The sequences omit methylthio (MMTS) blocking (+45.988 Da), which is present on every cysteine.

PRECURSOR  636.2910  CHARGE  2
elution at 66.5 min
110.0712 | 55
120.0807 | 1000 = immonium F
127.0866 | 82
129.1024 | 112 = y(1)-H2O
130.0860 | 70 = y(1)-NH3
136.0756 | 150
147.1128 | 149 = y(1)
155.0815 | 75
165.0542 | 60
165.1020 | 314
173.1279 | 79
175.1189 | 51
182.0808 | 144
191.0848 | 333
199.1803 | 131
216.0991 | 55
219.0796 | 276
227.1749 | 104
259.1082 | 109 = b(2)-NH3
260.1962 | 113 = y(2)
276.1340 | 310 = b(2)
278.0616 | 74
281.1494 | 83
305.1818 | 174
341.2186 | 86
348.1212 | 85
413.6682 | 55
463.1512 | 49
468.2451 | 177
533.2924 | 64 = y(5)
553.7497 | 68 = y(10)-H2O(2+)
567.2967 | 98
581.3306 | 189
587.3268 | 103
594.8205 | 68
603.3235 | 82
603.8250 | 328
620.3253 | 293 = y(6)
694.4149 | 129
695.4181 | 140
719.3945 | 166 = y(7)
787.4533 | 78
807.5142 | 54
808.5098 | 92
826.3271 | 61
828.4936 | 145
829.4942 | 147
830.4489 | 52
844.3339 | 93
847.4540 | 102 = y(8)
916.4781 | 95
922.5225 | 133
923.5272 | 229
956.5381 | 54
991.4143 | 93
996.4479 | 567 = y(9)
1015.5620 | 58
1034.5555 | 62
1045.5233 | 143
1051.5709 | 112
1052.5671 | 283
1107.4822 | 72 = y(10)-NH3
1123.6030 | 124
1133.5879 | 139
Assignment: FQCQVSGTDLK - 99%
PTMs: only the fixed ones
Calculated monoisotopic mass: 1270.5686 Da
Matched intensity: 34%
Bond coverage: 7 of 10
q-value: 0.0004
Protein match: Titin (Ttn, A0A8I5ZUN3)
Organism: Rattus norvegicus
Order not shown by the fragments: F1-Q2, G7-D9

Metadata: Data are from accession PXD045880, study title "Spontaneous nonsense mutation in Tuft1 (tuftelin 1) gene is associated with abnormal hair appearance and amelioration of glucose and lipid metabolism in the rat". Derived from Rattus norvegicus. Conditions of this sample: strain: BXH6 recombinant inbred; material: liver; genotype: Tuft1 nonsense mutant. The peptides come from proteins digested with trypsin. Mass spectrometer Orbitrap Exploris 480, fragmentation HCD.